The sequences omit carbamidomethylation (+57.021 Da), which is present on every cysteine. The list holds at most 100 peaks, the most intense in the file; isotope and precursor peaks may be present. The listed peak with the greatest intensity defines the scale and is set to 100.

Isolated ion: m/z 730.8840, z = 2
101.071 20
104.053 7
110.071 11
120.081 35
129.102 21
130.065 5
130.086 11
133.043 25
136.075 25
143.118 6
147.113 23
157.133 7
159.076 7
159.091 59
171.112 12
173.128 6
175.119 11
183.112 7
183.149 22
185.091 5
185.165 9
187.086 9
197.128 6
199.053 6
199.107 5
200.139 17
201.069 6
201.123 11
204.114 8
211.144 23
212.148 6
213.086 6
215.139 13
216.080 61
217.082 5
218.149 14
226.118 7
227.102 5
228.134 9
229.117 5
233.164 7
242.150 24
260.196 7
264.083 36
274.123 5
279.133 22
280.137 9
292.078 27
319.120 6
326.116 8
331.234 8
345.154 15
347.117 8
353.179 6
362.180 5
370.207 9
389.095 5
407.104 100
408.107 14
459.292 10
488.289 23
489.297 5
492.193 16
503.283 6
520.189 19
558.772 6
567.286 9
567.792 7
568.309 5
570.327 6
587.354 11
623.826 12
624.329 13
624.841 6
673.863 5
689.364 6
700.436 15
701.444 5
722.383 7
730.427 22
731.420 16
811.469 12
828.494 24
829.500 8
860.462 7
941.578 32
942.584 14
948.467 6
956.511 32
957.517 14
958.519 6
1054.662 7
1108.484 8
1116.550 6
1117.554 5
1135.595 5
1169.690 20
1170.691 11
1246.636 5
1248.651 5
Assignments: b3 = 407.104, a2 = 264.083, y8 = 941.578, b2 = 292.078, a1 = 133.043, y7 = 828.494, y1 = 147.113, y1-H2O = 129.102, y10 = 1169.690, immonium Q = 101.071, b4 = 520.189, y2-H2O = 200.139, a4 = 492.193, y6 = 700.436, y8 isotope = 942.584, b3 isotope = 408.107, y2 = 218.149, y7-NH3 = 811.469, y10 isotope = 1170.691, y2-NH3 = 201.123, y5 = 587.354, y1-NH3 = 130.086, y4 = 459.292, int QLQ = 370.207, y7 isotope = 829.500, y3 = 331.234, y9 = 1054.662, immonium M = 104.053, y5-NH3 = 570.327, b3-H2O = 389.095, y6 isotope = 701.444
Peptide matches:
#1 CMDIIQLQQLAK (50%)
#2 CMDILQLQQLAK (50%)
Precursor neutral mass: 1459.753 Da

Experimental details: The sample was obtained from Arabidopsis thaliana. Experimental condition: material: anthers; time: flower stage 12-15; genotype: QQS overexpression (35S:QQS-Flag); extract: anti-FLAG immunoprecipitation. The peptides result from digestion with trypsin. Mass spectrometer: LTQ. Fragmentation method: HCD.